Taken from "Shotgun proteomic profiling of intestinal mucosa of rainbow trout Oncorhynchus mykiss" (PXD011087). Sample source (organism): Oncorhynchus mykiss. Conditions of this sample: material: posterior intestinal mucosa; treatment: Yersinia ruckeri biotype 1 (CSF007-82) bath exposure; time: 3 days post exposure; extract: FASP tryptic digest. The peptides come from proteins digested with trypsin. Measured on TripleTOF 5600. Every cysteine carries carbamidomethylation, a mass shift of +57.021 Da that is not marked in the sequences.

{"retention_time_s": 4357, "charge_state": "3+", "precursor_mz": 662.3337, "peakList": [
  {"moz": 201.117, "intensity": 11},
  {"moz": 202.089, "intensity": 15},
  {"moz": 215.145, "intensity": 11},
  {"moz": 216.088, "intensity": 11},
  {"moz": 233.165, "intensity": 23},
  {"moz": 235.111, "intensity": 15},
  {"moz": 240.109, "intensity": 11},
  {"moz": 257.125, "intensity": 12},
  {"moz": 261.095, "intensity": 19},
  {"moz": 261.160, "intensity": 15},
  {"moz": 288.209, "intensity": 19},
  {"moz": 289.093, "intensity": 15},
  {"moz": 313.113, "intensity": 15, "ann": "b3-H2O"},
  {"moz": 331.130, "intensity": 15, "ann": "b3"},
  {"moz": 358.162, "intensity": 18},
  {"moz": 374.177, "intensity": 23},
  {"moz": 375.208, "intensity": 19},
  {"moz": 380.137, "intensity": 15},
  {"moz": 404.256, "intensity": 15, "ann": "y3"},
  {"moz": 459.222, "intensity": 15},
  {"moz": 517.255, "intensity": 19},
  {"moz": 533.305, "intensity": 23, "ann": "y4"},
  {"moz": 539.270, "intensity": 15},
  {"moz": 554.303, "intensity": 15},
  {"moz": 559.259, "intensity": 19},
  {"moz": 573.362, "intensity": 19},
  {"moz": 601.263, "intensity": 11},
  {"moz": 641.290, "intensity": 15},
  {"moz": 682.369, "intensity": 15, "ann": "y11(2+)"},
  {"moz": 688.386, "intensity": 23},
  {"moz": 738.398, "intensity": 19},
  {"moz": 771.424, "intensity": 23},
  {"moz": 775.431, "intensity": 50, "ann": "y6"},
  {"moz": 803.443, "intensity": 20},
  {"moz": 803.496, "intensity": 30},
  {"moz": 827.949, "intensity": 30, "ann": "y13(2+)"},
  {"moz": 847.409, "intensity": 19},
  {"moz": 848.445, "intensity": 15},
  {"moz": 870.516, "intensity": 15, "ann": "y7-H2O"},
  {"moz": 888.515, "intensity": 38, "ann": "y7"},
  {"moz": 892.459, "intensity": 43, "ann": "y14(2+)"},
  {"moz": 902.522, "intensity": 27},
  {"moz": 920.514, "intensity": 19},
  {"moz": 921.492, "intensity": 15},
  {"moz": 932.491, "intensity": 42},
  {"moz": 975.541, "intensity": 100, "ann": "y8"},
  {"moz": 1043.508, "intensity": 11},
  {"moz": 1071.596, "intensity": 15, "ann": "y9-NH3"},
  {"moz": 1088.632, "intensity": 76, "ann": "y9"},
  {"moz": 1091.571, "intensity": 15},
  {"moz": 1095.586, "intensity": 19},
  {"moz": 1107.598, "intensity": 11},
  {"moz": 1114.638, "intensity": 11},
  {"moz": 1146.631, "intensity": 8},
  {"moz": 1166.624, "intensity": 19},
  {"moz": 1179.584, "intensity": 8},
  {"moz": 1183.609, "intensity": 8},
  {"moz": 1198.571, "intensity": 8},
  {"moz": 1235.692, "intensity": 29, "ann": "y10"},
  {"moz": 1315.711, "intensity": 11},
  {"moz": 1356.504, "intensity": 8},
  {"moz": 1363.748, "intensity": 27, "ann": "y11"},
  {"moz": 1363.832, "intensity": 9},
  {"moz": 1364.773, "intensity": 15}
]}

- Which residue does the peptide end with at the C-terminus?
  The residue is lysine (K).

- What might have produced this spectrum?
  NSEYQQFISILEETRK (0.99)

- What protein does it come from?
  Ig-like domain-containing protein (GSONMT00072330001, A0A060WI81), residues 557 to 572; number of other genes with the same peptide: 2.